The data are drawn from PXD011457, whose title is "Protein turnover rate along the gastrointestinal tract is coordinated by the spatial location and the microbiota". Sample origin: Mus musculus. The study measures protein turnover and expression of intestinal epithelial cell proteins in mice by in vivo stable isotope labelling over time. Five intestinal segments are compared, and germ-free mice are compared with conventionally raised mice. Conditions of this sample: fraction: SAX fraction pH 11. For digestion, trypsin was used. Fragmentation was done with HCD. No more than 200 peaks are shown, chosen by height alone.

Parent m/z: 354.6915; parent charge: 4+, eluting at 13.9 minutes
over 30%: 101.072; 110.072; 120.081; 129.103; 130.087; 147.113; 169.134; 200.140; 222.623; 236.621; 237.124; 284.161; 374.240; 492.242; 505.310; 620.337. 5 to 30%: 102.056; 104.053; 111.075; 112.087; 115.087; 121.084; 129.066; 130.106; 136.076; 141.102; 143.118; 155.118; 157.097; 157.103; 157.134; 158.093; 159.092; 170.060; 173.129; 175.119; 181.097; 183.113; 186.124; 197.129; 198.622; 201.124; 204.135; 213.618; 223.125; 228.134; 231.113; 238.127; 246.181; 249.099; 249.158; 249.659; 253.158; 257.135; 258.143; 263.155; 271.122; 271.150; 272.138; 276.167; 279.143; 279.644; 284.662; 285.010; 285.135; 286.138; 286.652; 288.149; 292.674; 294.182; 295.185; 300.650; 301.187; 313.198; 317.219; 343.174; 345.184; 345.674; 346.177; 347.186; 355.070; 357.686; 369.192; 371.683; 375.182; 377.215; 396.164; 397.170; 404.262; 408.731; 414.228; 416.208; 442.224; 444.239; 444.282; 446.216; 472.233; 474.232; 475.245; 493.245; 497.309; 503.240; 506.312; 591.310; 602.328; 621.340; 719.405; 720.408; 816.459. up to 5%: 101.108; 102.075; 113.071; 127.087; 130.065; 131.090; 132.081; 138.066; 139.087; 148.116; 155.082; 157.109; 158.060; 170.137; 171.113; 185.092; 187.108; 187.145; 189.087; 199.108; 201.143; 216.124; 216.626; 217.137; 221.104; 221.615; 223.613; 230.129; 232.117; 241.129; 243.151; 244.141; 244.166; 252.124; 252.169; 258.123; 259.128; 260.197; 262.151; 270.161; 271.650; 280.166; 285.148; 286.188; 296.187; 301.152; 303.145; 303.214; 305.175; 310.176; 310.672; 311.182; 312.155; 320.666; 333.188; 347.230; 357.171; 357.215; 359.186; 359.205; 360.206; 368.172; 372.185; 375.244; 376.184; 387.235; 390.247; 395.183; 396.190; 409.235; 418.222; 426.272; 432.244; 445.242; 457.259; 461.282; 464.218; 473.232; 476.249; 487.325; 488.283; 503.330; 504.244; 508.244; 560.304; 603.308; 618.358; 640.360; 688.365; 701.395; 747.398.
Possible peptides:
* GAMRSPPVDTTRK: 99%
Chemical formula: C58H102N20O19S; Mass error: +1.3 ppm; Matched intensity: 34%; Bonds covered: 10 of 12; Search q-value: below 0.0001; Protein's organism: Mus musculus; Observed mass: 1414.737 Da; Order taken from the database: G1-A2, M3-R4
Identified fragments: a2 (101.072) | Imm-K (101.108) | a2+i (102.075) | Imm-M (104.053) | Imm-R-17 (112.087) | b2 (129.066) | y1-18 (129.103) | y1-17 (130.087) | y1-18+i (130.106) | y1-17+i (131.090) | y1 (147.113) | y1+i (148.116) | b5(2+) (252.124) | y4(2+) (253.158) | y2-17 (286.188) | internal-PPV (294.182) | b6(2+) (300.650) | b6(2+)+i (301.152) | y2 (303.214) | y8(3+) (305.175) | y5(2+) (310.672) | internal-PVD (312.155) | internal-MRS-18 (357.171) | internal-AMR (359.186) | internal-TTR (359.205) | y6(2+) (360.206) | internal-MRS (375.182) | internal-MRS+i (376.184) | y3-17 (387.235) | y3 (404.262) | y7(2+) (408.731) | y7(2+)+i (409.235) | b4 (416.208) | internal-AMRS (446.216) | y8(2+) (457.259) | internal-MRSP (472.233) | internal-MRSP+i (473.232) | internal-DTTR (474.232) | a5 (475.245) | a5+i (476.249) | y4-17 (488.283) | b5 (503.240) | b5+i (504.244) | y4 (505.310) | y4+i (506.312) | y5-18 (602.328) | y5-17 (603.308) | y5 (620.337) | y5+i (621.340) | y6-18 (701.395) | y6 (719.405) | y6+i (720.408) | y7 (816.459)